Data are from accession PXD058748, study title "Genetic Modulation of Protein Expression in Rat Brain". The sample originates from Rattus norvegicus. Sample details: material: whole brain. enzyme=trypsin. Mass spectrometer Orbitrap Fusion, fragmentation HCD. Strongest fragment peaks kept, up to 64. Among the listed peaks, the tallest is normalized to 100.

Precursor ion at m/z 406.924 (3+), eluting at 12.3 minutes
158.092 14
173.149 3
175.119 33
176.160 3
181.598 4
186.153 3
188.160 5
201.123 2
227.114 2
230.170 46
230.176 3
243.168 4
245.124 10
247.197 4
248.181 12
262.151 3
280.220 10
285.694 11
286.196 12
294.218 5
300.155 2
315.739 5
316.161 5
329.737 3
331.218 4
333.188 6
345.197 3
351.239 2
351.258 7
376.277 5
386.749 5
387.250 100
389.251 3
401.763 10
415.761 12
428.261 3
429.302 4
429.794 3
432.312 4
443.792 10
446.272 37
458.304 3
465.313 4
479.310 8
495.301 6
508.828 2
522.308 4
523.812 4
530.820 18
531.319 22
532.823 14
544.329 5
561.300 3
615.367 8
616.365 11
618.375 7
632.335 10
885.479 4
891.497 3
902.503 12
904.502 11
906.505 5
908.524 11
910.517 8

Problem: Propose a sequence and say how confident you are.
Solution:
  [TMT6plex]-K[TMT6plex]ADIASR - 0.99

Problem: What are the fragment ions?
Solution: 158.092 [y1-NH3], 175.119 [y1], 230.170 [cleaved tag], 245.124 [y2-NH3], 262.151 [y2], 294.218 [b1(2+)], 300.155 [internal ADI], 316.161 [y3-NH3], 329.737 [b2(2+)], 333.188 [y3], 387.250 [b3(2+)], 428.261 [y4-H2O], 443.792 [b4(2+)], 446.272 [y4], 479.310 [b5(2+)], 561.300 [y5], 632.335 [y6]

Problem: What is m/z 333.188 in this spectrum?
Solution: The ion observed at m/z 333.188 is y3. It represents the last 3 residues (ASR), charge 1+.